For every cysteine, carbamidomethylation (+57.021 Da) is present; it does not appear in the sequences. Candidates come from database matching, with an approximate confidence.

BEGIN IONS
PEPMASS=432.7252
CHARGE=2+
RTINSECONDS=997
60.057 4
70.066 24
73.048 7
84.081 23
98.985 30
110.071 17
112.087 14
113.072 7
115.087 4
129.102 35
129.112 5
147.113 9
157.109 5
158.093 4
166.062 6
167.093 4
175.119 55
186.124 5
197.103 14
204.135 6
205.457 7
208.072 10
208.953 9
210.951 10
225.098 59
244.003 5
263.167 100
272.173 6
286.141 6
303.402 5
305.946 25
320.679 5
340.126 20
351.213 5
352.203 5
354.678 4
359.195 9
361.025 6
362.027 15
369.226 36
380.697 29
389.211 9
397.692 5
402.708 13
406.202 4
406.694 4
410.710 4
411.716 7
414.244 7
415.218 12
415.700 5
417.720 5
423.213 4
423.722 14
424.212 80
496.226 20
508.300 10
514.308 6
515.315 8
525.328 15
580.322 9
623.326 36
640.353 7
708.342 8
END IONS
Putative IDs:
#1 SHDRPPR: very high
Formula: C35H57N15O11 | Precursor mass error: -0.4 ppm | Precursor neutral mass: 863.436 Da | Residues the ladder does not order: none
Identified fragments: 70.066 -> immonium P; 110.071 -> immonium H; 112.087 -> immonium R-NH3; 129.112 -> immonium R; 157.109 -> y1-H2O; 158.093 -> y1-NH3; 175.119 -> y1; 197.103 -> a2; 225.098 -> b2; 263.167 -> y4^2; 272.173 -> y2; 320.679 -> y5^2; 340.126 -> b3; 351.213 -> y3-H2O; 352.203 -> y3-NH3; 369.226 -> y3; 380.697 -> y6-NH3^2; 389.211 -> y6^2; 423.722 -> precursor-H2O^2; 424.212 -> precursor-NH3^2; 496.226 -> b4; 508.300 -> y4-NH3; 525.328 -> y4; 623.326 -> y5-NH3; 640.353 -> y5

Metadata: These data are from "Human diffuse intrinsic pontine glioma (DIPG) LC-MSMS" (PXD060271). Source species: Homo sapiens. Recorded for this sample: material: cells; extract: anti-Flag immunoprecipitation. Digestion enzyme: trypsin. MS/MS on Q Exactive HF, fragmentation by HCD.